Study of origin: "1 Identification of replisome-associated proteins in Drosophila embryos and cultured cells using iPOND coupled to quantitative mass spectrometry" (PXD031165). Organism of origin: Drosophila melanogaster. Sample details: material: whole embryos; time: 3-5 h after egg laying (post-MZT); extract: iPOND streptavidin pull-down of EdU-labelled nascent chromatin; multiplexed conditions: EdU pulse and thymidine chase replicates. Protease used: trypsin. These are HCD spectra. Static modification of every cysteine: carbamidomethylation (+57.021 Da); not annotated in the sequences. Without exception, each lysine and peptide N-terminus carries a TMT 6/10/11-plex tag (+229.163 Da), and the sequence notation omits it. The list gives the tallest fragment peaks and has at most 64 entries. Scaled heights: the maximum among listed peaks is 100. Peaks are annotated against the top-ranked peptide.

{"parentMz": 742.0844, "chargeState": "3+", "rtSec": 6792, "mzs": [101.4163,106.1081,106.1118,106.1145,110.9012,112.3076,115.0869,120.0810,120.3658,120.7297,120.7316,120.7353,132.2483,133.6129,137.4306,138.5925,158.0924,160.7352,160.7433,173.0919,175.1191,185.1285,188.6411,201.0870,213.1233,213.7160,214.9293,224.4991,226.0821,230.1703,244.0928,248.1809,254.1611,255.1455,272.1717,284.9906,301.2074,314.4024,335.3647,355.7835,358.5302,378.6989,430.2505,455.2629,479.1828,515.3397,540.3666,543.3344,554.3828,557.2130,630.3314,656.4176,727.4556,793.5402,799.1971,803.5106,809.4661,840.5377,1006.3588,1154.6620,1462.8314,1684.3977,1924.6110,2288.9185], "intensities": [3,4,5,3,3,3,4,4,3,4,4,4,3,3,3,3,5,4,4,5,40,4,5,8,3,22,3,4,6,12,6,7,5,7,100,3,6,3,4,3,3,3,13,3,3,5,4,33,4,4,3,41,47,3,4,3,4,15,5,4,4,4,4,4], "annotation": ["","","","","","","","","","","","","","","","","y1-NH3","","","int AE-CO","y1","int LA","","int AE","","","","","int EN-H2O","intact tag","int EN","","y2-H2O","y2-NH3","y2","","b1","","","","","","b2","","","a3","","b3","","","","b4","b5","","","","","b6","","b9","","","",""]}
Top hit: AELLALAENLIQSELDPR
Match probability: 99%
Other possibilities: -
Mods: only the fixed ones | Mass error: +0.0 ppm | Intensity explained: 66% | Protein: Chromosome associated protein G, isoform F (Cap-G, A1Z987) | Position in protein: 908-925